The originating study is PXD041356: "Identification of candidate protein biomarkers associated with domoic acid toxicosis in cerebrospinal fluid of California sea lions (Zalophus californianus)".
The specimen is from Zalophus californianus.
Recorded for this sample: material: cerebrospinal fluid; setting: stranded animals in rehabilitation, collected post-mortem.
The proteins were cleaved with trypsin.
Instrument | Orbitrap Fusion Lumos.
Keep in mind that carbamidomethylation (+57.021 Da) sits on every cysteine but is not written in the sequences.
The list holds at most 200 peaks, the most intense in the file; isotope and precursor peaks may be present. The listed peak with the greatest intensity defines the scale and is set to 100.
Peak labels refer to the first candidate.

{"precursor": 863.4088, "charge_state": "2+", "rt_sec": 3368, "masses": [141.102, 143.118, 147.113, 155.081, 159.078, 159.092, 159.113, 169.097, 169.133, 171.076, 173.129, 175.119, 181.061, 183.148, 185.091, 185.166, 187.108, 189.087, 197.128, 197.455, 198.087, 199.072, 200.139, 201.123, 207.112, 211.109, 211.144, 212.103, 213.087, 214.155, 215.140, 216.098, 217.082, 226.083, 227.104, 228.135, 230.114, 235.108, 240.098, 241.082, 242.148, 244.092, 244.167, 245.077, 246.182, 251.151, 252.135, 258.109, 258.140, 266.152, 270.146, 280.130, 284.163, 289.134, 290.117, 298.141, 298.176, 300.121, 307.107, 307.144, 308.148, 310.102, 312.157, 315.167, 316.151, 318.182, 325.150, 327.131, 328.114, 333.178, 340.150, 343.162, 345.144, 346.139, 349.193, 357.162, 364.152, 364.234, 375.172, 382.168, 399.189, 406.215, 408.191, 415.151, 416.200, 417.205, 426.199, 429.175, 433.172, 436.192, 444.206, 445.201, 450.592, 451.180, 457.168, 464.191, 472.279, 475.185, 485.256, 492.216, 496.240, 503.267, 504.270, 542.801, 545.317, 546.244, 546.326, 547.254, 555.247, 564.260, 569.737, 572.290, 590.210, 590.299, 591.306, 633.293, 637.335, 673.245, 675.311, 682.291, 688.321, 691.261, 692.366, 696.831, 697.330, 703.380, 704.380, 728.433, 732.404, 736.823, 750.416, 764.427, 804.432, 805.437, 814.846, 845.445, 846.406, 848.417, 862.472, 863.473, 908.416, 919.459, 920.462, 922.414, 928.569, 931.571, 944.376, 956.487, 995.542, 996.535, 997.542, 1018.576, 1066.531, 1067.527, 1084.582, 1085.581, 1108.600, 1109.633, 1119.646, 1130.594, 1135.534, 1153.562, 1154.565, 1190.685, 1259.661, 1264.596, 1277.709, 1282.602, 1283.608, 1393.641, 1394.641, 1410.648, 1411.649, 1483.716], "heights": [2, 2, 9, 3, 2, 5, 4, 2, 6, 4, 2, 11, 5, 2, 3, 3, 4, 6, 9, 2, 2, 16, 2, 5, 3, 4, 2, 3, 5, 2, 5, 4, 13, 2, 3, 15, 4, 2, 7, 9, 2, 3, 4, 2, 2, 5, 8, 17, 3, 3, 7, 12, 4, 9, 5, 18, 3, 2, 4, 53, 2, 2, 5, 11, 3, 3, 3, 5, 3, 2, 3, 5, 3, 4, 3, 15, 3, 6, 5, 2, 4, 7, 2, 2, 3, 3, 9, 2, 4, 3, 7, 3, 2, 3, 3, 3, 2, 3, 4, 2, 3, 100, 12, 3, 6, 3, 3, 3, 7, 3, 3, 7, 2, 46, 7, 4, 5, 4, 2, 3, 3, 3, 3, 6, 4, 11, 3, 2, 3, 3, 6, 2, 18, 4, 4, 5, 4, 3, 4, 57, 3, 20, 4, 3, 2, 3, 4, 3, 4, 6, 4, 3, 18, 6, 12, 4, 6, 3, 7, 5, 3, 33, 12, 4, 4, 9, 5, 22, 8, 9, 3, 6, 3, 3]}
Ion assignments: 147.11 -> y1 +K, 307.14 -> y2 +C, 406.22 -> y3 +V, 503.27 -> y4 +P, 590.30 -> y5 +S, 703.38 -> y6 +L, 804.43 -> y7 +T, 919.46 -> y8 +D, 1066.53 -> y9 +F, 1153.56 -> y10 +S, 1282.60 -> y11 +E, 1410.65 -> y12 +Q, 217.08 -> b2 +ES, 316.15 -> b3 +V, 444.21 -> b4 +Q, 289.13 -> y2-H2O, 290.12 -> y2-NH3, 485.26 -> y4-H2O, 572.29 -> y5-H2O, 1135.53 -> y10-H2O, 1264.60 -> y11-H2O, 633.29 -> y11-NH3(2+), 1393.64 -> y12-NH3, 696.83 -> y12-H2O(2+), 199.07 -> b2-H2O, 298.14 -> b3-H2O, 426.20 -> b4-H2O, 555.25 -> b5-H2O, 189.09 -> a2, 159.11 -> internal SV-CO, 169.10 -> internal SV-H2O, 169.13 -> internal PV-CO, 173.13 -> internal LS-CO, 185.09 -> internal SP, 187.11 -> internal SV, 197.13 -> internal PV, 200.14 -> internal VQ-CO, 201.12 -> internal LS, 207.11 -> internal SF-CO, 215.14 -> internal TL, 228.14 -> internal VQ, 230.11 -> internal QE-CO, 235.11 -> internal SF, 240.10 -> internal QE-H2O, 258.11 -> internal QE, 266.15 -> internal SPV-H2O, 284.16 -> internal SPV, 298.18 -> internal LSP, 315.17 -> internal SVQ, 327.13 -> internal QES-H2O, 345.14 -> internal QES, 346.14 -> internal ESF-H2O, 357.16 -> internal PVC, 364.15 -> internal ESF, 451.18 -> internal SFDT, 308.15 -> y2 13C, 504.27 -> y4 13C, 591.31 -> y5 13C, 697.33 -> y12-H2O(2+) 13C, 704.38 -> y6 13C, 805.44 -> y7 13C, 920.46 -> y8 13C, 1067.53 -> y9 13C, 1154.57 -> y10 13C, 1283.61 -> y11 13C, 1394.64 -> y12-NH3 13C, 1411.65 -> y12 13C
Best hit: ESVQESFDTLSPVCK [very strong]
Chemical formula: C73H116N18O28S | Calculated mass: 1724.7927 Da | Intensity explained: 61% | Bonds covered: 13 of 14 | Protein match: Microtubule-associated protein (MAP2, A0A6J2CJF9) | Species: Zalophus californianus | Precursor neutral mass: 1724.803 Da | Order not shown by the fragments: E1-S2